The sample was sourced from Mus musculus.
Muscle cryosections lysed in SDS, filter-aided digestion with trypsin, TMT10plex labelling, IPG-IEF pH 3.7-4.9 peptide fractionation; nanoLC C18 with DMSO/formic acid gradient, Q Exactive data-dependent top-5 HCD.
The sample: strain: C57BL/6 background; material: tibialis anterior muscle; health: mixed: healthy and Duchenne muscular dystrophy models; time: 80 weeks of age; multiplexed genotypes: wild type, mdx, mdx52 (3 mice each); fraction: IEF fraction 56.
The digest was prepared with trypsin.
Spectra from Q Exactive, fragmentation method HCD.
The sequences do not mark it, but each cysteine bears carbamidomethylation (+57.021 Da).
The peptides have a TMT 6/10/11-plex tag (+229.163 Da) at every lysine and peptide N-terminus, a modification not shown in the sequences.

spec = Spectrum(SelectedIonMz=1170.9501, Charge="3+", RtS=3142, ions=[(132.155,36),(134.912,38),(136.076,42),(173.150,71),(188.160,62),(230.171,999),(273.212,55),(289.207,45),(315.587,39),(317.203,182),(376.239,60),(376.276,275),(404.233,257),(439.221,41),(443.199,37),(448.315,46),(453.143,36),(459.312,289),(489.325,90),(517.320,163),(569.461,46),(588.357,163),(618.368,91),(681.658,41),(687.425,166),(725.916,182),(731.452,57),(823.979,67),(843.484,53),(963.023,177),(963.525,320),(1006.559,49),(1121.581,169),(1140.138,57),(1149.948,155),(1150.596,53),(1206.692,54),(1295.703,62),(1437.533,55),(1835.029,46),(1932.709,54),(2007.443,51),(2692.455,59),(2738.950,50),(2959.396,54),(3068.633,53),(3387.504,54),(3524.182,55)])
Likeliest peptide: SSITLGW[+31.9898]SKPVYDGGSDVTGYVVEM[+15.9949]K (prob. 40%)
Measured neutral mass: 3509.828 Da
Assigned peaks: 376.276 -> y1 +K, 317.203 -> b1 +S, 404.233 -> b2 +S, 517.320 -> b3 +I, 618.368 -> b4 +T, 731.452 -> b5 +L, 725.916 -> b9^2+, 823.979 -> b11^2+ +PV, 963.023 -> b13^2+ +YD, 459.312 -> y2-64, 588.357 -> y3-64, 687.425 -> y4-64, 1206.692 -> y9-64, 289.207 -> a1, 376.239 -> a2, 489.325 -> a3, 136.076 -> immonium Y, 230.171 -> intact tag, 963.525 -> b13^2+ iso1